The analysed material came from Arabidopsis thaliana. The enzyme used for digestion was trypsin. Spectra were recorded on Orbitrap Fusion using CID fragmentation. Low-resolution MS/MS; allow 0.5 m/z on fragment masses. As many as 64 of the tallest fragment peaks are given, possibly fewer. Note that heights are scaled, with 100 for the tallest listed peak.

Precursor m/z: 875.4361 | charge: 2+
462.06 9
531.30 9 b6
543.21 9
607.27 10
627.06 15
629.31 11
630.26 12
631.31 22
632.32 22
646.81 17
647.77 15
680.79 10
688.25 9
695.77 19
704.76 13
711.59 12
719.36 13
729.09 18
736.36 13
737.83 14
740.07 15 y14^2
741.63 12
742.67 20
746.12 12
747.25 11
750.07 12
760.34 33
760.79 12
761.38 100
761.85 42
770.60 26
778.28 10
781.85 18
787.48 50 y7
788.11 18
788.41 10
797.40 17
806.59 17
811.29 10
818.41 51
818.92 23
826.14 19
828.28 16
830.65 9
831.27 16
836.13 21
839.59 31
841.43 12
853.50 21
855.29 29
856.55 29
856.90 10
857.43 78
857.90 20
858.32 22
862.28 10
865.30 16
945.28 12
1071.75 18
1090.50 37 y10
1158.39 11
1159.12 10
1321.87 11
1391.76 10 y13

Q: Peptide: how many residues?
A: Residue count: 17.

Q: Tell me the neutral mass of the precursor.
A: The neutral mass is 1748.858 Da, from (m/z − 1.00728) × 2.

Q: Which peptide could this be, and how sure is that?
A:
  AVTSATESSEPTATNKR, probability 0.99